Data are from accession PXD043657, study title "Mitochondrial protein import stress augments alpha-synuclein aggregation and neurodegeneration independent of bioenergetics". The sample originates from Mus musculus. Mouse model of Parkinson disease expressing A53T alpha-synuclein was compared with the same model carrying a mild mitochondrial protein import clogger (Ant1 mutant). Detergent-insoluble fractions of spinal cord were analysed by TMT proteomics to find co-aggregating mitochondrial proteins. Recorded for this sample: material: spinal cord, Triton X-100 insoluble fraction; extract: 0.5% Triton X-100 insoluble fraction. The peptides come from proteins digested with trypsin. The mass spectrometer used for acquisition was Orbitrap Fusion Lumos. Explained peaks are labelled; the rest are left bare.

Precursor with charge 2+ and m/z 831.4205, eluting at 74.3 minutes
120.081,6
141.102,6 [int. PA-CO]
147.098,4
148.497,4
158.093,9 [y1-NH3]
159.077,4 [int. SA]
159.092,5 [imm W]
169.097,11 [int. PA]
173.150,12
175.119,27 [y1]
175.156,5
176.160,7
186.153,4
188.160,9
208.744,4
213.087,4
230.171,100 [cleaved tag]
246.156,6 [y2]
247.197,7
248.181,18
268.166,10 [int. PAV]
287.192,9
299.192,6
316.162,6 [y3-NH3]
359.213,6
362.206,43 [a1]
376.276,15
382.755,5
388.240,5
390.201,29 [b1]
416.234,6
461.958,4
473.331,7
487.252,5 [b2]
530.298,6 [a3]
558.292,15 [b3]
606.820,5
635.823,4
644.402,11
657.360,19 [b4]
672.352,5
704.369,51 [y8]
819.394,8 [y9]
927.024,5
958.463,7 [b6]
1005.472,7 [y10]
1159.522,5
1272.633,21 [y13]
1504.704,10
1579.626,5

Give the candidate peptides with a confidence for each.
(+229.16)-C(+57.02)PAVWN(+0.98)GSGAVSAR (high)

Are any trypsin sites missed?
Missed cleavages: none.

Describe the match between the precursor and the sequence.
Using the theoretical m/z of 831.4170, one obtains an error of +4.2 ppm.